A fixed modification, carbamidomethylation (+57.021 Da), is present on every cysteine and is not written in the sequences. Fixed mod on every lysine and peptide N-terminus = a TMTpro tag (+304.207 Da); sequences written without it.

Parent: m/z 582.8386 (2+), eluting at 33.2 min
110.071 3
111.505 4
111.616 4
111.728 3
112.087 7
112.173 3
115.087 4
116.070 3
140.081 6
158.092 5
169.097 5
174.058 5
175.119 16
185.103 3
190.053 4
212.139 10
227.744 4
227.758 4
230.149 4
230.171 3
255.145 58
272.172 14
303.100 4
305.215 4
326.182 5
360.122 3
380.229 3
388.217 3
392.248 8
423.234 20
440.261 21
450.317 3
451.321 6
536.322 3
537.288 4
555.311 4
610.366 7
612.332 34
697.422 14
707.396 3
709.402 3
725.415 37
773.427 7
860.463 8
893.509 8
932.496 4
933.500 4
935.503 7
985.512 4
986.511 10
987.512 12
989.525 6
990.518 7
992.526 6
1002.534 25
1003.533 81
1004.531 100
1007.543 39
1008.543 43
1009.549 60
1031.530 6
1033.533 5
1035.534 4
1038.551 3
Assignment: SYGIPAPR
Estimated confidence: secure
Also possible: none
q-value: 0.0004
Source protein: ATPase family gene 2 protein homolog A (AFG2A, Q8NB90)
Measured neutral mass: 1163.663 Da
Ion assignments: immonium R-NH3 = 112.09 | y1-NH3 = 158.09 | y1 = 175.12 | y2-NH3 = 255.15 | y2 = 272.17 | cleaved tag = 305.22 | y3-NH3 = 326.18 | b1 = 392.25 | y4-NH3 = 423.23 | y4 = 440.26 | y5-NH3 = 536.32 | b2 = 555.31 | y6 = 610.37 | b3 = 612.33 | a4 = 697.42 | b4-H2O = 707.40 | b4 = 725.42 | y7 = 773.43 | b6 = 893.51

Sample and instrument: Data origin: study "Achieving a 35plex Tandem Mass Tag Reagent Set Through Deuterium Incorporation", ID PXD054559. In terms of species, the sample is from Homo sapiens. Experimental condition: material: cells. Protein digestion was performed with trypsin. Fragmentation: HCD.